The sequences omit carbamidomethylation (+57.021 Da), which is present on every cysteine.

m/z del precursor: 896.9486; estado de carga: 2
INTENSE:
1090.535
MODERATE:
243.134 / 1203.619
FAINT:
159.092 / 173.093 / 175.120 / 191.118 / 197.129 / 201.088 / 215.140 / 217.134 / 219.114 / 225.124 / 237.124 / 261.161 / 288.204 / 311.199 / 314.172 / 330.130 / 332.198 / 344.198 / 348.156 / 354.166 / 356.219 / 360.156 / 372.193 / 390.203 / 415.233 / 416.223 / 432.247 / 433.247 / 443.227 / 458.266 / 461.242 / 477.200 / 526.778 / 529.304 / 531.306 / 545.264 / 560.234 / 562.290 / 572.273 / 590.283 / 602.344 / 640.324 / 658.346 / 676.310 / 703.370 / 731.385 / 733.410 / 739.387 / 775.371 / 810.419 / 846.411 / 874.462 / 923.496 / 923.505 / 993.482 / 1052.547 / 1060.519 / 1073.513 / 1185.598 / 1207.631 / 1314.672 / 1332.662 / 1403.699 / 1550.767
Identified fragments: y1 +R = 175.120 | y2 +L = 288.204 | y4 +GW = 531.306 | y5 +A = 602.344 | y6 +E = 731.385 | y7 +D = 846.411 | y8 +F = 993.482 | y9 +P = 1090.535 | y10 +L = 1203.619 | y11 +E = 1332.662 | y12 +A = 1403.699 | y13 +F = 1550.767 | b2 +EL = 243.134 | b3 +F = 390.203 | b4 +A = 461.242 | b5 +E = 590.283 | b6 +L = 703.370 | y9-17 = 1073.513 | y10-18 = 1185.598 | b2-18 = 225.124 | b3-18 = 372.193 | b4-18 = 443.227 | b5-18 = 572.273 | a2 = 215.140 | a4 = 433.247 | a5 = 562.290 | internal AE-28 = 173.093 | internal FA-28 = 191.118 | internal AE = 201.088 | internal FA = 219.114 | internal LF = 261.161 | internal AEL = 314.172 | internal LFA = 332.198 | internal FAE = 348.156 | internal PFD = 360.156 | internal PFDEA = 560.234 | immonium W = 159.092
First choice: ELFAELPFDEAGWLR, 0.99
Monoisotopic mass: 1791.8832 Da
Mass error: -0.3 ppm
Matched intensity: 83%
Backbone bonds with an ion: 12 of 14
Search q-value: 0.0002
Protein: Succinyl-diaminopimelate desuccinylase (dapE2, A0ABY3YYW8)
Position in protein: 268-282
Organism: Streptomyces rimosus
Observed mass: 1791.883 Da
Residues whose order the peaks leave open: E1-L2, G12-W13

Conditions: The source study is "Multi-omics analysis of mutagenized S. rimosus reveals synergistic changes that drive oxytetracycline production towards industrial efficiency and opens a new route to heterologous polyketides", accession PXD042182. Sample species: Streptomyces rimosus subsp. rimosus. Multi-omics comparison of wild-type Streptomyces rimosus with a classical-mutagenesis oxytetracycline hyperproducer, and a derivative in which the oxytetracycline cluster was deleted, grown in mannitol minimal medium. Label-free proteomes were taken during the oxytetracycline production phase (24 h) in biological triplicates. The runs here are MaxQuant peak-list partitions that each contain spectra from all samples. The sample: material: cells. Enzyme used for proteolysis: trypsin. Measured on Q Exactive HF. Multiply charged fragments may be listed at their singly charged m/z, since the data were charge-deconvoluted.